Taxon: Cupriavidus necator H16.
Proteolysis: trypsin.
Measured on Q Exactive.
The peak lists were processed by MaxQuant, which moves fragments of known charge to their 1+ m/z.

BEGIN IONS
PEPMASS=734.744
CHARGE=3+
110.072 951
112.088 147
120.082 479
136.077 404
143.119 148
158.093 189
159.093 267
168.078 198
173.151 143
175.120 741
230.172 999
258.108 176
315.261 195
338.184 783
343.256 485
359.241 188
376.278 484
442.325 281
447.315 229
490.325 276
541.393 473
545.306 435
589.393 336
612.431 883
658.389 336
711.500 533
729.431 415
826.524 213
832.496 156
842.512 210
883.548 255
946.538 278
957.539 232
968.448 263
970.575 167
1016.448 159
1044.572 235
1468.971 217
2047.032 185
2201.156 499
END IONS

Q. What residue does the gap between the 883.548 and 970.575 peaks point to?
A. Taking the difference yields 87.027, in agreement with serine (S), residue mass 87.032.

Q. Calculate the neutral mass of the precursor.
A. 2201.210 Da, calculated as (m/z − 1.00728) × 3.

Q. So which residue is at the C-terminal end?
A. The residue is arginine (R).

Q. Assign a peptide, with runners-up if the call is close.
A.
#1 [+229.1629]-IVVAVDGSSTSDLALGEAIR: near certain

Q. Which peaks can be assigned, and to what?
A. immonium R-NH3 = 112.09; y1-NH3 = 158.09; y1 = 175.12; cleaved tag = 230.17; int(GEA) = 258.11; a1 = 315.26; b1 = 343.26; y3 = 359.24; b2 = 442.33; b3 = 541.39; y5 = 545.31; b4 = 612.43; y6 = 658.39; b5 = 711.50; y7 = 729.43; b6 = 826.52; y8 = 842.51; b7 = 883.55; y9 = 957.54; b8 = 970.58; y10 = 1044.57

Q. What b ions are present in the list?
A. b1, b2, b3, b4, b5, b6, b7 and b8.

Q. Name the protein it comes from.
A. Universal stress protein (H16_A3519, Q0K5Z3), residues 9 to 28.

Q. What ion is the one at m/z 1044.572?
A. m/z 1044.572 = y10; the last 10 residues (SDLALGEAIR), charge 1+.

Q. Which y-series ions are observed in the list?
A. y1, y3, y5, y6, y7, y8, y9 and y10.